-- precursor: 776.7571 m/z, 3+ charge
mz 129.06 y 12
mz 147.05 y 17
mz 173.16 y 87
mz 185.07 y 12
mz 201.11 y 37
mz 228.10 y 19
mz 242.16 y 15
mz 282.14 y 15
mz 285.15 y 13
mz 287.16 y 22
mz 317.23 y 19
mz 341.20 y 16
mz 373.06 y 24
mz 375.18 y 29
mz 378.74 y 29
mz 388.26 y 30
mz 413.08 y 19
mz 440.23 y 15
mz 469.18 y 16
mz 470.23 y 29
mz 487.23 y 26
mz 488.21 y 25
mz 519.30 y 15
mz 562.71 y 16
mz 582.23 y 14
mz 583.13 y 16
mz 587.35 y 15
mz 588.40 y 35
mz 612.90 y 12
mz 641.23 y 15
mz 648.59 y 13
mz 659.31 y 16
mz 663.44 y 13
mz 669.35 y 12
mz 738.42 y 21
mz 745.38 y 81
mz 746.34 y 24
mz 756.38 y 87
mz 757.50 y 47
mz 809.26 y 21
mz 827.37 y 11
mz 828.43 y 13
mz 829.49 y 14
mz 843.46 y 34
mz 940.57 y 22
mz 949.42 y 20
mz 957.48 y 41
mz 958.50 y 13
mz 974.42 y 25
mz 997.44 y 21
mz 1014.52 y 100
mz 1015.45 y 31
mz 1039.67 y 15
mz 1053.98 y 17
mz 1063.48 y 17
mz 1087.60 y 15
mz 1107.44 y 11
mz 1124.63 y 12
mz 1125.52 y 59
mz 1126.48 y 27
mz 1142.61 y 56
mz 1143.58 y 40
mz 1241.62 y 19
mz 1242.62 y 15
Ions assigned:
147.05 → y1
317.23 → y3
388.26 → y4
588.40 → y6
659.31 → y7
756.38 → y8
378.74 → y8++
843.46 → y9
957.48 → y10
1014.52 → y11
1142.61 → y12
1241.62 → y13
201.11 → b2
487.23 → b5
974.42 → b9
1087.60 → b10
129.06 → y1-H2O
242.16 → y2-H2O
738.42 → y8-H2O
1124.63 → y12-H2O
469.18 → b5-H2O
582.23 → b6-H2O
828.43 → b8-H2O
173.16 → a2
757.50 → y8 M+1
958.50 → y10 M+1
1015.45 → y11 M+1
1143.58 → y12 M+1
1242.62 → y13 M+1
First choice: SIDNGIFVQLVQGNSPASLAGLK (near certain)
PTMs: none; Chemical formula: C103H170N28O33; Theoretical neutral mass: 2327.2485 Da; Error: +0.4 ppm; Intensity explained: 56%; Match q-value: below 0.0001; Protein's organism: Xenopus laevis; Measured neutral mass: 2327.249 Da; Order taken from the database: S1-I2, D3-G5, I6-Q9, S18-L19, G21-L22

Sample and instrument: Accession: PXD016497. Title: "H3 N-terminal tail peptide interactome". Species: Xenopus laevis. Sample details: material: egg extract; extract: biotinylated H3.3 N-terminal tail peptide pull-down, streptavidin beads. Proteins were subjected to digestion with trypsin. Spectra were recorded on Orbitrap Fusion using HCD fragmentation. Fragments were measured at unit resolution, so match them within 0.5 m/z.